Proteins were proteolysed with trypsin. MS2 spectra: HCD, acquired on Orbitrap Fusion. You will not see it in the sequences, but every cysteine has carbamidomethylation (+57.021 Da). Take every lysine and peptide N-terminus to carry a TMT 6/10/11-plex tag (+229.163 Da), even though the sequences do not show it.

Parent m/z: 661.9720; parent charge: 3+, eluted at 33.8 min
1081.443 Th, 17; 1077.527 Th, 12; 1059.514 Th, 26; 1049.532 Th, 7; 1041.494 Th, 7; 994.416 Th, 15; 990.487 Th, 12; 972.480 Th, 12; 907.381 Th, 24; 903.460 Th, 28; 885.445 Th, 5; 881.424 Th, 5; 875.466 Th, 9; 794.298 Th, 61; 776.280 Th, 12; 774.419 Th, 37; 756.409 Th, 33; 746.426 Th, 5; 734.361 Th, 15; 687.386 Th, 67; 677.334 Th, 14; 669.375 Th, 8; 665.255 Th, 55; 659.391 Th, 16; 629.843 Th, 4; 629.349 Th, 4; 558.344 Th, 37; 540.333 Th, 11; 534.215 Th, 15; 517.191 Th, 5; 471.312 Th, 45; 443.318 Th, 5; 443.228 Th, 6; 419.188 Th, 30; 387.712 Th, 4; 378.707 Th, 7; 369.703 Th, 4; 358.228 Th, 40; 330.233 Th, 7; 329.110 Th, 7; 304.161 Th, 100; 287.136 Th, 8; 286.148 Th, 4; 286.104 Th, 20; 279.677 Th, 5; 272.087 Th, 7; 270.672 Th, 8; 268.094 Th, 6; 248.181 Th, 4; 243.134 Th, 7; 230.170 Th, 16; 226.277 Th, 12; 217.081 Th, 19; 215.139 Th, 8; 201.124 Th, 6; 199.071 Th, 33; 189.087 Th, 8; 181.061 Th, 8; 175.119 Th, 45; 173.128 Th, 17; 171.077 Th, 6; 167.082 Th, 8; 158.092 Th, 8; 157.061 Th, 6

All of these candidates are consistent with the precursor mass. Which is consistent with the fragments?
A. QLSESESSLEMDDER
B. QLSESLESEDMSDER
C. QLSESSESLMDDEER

QLSESESSLEMDDER, listed as A. Matched b and y ions: 17 for A, 8 for B and 12 for C.

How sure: 99%
Fragment annotation: {"y1+ +R": 175.119, "y2+ +E": 304.161, "y3+ +D": 419.188, "y4+ +D": 534.215, "y5+ +M": 665.255, "y6+ +E": 794.298, "y7+ +L": 907.381, "y8+ +S": 994.416, "y9+ +S": 1081.443, "b1+ +Q": 358.228, "b2+ +L": 471.312, "b3+ +S": 558.344, "b4+ +E": 687.386, "b5+ +S": 774.419, "b6+ +E": 903.460, "b7+ +S": 990.487, "b8+ +S": 1077.527, "y1-NH3+": 158.092, "y2-H2O+": 286.148, "y2-NH3+": 287.136, "y4-NH3+": 517.191, "y6-H2O+": 776.280, "b3-H2O+": 540.333, "b4-H2O+": 669.375, "b5-H2O+": 756.409, "b6-H2O+": 885.445, "b7-H2O+": 972.480, "b8-H2O+": 1059.514, "a1+": 330.233, "a2+": 443.318, "a4+": 659.391, "a5+": 746.426, "a6+": 875.466, "a8+": 1049.532, "int(LS-CO)": 173.128, "int(SE-CO)": 189.087, "int(SE-H2O)": 199.071, "int(LS)": 201.124, "int(LE-CO)": 215.139, "int(SE)": 217.081, "int(LE)": 243.134, "tag ion": 230.170}